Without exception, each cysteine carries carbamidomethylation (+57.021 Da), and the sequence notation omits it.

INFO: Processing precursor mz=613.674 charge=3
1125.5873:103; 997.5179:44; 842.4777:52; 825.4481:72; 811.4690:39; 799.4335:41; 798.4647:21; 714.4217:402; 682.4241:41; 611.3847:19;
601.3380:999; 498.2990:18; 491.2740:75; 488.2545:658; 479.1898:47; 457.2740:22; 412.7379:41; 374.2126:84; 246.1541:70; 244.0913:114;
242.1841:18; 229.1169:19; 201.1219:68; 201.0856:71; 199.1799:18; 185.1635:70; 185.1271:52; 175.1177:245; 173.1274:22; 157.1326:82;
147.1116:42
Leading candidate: LKQQLAEADQLLNQAR
Assignment confidence: confident
Mods: none | Share of listed intensity explained: 87% | Bonds covered: 12 of 15 | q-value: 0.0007 | Neutral mass: 1838.000 Da | Order taken from the database: L1-K2, A8-D9
Annotated peaks: 157.1326 = internal LA-CO, 175.1177 = y1, 185.1271 = internal LA, 201.0856 = internal AE, 242.1841 = b2, 244.0913 = internal DQ, 246.1541 = y2, 374.2126 = y3, 488.2545 = y4, 498.2990 = b4, 601.3380 = y5, 611.3847 = b5, 682.4241 = b6, 714.4217 = y6, 811.4690 = b7, 825.4481 = y7-NH3, 842.4777 = y7, 997.5179 = b9, 1125.5873 = b10

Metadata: Dental calculus demineralised and proteins extracted by SP3 modified for calculus, trypsin digestion; nanoLC on C18 HSS T3 column, Q Exactive or Q Exactive HF, data-dependent top-12 HCD. Sample details: organism: Homo sapiens; material: dental calculus (archaeological); extract: SP3 protein extraction, trypsin digest. Proteins were digested with trypsin.